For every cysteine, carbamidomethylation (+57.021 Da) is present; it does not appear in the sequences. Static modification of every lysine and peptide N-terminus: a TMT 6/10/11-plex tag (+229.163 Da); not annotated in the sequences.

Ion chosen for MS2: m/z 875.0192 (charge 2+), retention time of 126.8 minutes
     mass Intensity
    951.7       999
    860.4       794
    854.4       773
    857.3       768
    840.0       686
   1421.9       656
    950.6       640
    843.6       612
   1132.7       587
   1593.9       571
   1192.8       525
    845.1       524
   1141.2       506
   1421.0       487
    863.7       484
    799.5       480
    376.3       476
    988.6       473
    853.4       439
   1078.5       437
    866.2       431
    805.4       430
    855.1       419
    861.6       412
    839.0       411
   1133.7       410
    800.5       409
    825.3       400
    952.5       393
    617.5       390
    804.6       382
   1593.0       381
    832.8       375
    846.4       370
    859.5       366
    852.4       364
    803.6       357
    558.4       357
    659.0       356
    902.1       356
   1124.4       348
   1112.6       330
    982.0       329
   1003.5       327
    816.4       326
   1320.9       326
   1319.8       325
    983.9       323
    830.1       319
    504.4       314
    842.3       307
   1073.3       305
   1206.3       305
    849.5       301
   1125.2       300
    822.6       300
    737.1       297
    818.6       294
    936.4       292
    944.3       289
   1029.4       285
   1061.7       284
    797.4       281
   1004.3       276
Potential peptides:
1. VTGALQFGELQK: 99%
Chemical formula: C74[13C]8H135N17[15N]2O22 | Theoretical neutral mass: 1748.0238 Da | Explained intensity: 23% | Cleavages seen: 9 of 11 | Protein: Chondroitin sulfate proteoglycan 4 (CSPG4, Q6UVK1) | Stretches of unproven order: G3-A4, G8-E9
Annotation:
y1: 376.3
y2: 504.4
b4: 558.4
y3: 617.5
b6: 799.5
y5: 803.6
parent-H2O²⁺: 866.2
y6: 950.6
y7-NH3: 1061.7
y7: 1078.5
b9: 1132.7
b9 M+1: 1133.7
y10: 1319.8
y10 M+1: 1320.9
y11: 1421.0

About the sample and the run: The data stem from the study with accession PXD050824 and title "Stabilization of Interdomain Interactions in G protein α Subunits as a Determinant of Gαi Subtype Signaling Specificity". Sample: Homo sapiens. Digest: trypsin. These are CID spectra acquired on Orbitrap Fusion. MS2 resolution: low (0.5 m/z tolerance).